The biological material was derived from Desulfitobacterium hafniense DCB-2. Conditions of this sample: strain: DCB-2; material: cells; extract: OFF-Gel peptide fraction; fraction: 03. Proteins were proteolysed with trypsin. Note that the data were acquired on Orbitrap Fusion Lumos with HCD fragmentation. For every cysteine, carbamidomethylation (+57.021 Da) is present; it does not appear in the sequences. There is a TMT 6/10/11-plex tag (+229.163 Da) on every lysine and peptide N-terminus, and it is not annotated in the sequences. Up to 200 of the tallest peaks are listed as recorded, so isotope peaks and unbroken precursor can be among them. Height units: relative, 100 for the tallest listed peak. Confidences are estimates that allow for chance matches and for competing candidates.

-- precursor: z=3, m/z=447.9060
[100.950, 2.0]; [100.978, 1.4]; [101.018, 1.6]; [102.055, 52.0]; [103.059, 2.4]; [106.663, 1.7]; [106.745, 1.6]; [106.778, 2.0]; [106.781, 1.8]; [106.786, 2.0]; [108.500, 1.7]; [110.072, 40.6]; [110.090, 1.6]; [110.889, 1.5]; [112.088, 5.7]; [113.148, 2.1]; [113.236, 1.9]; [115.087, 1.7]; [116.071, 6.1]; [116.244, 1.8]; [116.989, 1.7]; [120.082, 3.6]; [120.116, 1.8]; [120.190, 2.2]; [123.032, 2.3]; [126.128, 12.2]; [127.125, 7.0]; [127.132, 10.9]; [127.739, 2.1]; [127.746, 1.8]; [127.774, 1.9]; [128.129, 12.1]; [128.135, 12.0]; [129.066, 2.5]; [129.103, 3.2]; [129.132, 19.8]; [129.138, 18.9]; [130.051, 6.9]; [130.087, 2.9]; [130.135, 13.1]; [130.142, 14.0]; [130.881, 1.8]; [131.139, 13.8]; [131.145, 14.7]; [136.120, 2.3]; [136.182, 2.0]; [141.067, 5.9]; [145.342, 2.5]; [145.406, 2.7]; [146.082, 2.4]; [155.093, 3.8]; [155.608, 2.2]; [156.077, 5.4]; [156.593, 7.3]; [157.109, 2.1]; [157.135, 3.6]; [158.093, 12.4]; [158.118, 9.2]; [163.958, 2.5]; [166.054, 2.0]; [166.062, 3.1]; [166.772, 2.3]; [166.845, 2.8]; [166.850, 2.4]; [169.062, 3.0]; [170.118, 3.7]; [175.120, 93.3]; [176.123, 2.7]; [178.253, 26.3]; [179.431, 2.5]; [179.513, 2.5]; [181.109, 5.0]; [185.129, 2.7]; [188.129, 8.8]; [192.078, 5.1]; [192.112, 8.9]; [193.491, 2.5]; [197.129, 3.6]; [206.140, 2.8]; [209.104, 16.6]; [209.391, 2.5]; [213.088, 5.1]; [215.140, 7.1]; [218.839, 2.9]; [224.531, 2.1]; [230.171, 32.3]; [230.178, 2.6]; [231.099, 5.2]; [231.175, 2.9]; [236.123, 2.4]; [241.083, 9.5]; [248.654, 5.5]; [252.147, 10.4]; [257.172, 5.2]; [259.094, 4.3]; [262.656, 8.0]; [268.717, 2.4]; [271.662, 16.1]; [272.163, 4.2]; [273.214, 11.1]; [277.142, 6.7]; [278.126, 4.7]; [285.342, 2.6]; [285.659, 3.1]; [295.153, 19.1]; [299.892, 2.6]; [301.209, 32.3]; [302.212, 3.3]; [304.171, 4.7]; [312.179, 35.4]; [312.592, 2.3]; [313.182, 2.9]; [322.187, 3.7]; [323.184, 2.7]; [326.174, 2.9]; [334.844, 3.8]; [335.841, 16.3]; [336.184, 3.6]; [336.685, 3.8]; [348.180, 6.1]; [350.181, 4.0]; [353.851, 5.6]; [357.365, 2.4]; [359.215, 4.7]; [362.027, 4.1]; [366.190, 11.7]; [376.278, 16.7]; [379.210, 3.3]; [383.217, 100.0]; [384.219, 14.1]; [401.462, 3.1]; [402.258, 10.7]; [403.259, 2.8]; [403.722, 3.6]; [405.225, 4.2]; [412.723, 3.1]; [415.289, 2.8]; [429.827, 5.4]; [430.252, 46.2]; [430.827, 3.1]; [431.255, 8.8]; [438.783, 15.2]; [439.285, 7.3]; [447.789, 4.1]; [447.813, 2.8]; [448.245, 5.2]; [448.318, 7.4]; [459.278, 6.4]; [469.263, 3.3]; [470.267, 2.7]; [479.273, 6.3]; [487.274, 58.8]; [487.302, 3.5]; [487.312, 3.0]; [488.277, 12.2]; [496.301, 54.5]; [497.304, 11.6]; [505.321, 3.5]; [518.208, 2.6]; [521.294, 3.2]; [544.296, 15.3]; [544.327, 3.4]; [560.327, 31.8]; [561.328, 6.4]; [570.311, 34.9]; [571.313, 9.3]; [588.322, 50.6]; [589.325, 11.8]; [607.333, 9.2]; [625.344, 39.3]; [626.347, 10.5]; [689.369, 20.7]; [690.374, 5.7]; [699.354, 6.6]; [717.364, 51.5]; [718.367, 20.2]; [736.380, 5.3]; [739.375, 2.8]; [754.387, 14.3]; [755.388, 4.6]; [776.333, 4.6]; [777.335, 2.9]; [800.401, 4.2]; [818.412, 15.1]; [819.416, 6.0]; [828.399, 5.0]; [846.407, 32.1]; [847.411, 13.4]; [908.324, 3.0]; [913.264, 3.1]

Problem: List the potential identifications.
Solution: AEGTEEIAHR (0.99)

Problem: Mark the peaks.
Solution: y1 (175.120), y2 (312.179), y2^2+ (156.593), y3 (383.217), y3^2+ (192.112), y4 (496.301), y4^2+ (248.654), y5 (625.344), y6 (754.387), b1 (301.209), b2 (430.252), b3 (487.274), b4 (588.322), b5 (717.364), b6 (846.407), y1-H2O (157.109), y1-NH3 (158.093), y2-NH3 (295.153), y3-NH3 (366.190), y4-NH3 (479.273), y5-H2O (607.333), y5-H2O^2+ (304.171), y6-H2O (736.380), b3-H2O (469.263), b4-H2O (570.311), b5-H2O (699.354), b6-H2O (828.399), a1 (273.214), a2 (402.258), a3 (459.278), a4 (560.327), a5 (689.369), a6 (818.412), internal-IA-CO (157.135), internal-AH-CO (181.109), internal-IA (185.129), internal-AH (209.104), internal-TE-H2O (213.088), internal-TE (231.099), internal-EE-H2O (241.083), internal-EE (259.094), internal-IAH (322.187), immonium E (102.055), immonium H (110.072), immonium R-NH3 (112.088), cleaved tag (230.171), reporter ion (126.128), reporter ion (127.125), reporter ion (127.132), reporter ion (128.129), reporter ion (128.135), reporter ion (129.132), reporter ion (129.138), reporter ion (130.135), reporter ion (130.142), reporter ion (131.139), reporter ion (131.145), immonium E iso1 (103.059), y1 iso1 (176.123), cleaved tag iso1 (231.175), b1 iso1 (302.212), y2 iso1 (313.182), y3 iso1 (384.219), a2 iso1 (403.259), b2 iso1 (431.255), b3 iso1 (488.277), y4 iso1 (497.304), a4 iso1 (561.328), b4-H2O iso1 (571.313), b4 iso1 (589.325), y5 iso1 (626.347), a5 iso1 (690.374), b5 iso1 (718.367), y6 iso1 (755.388), a6 iso1 (819.416), b6 iso1 (847.411)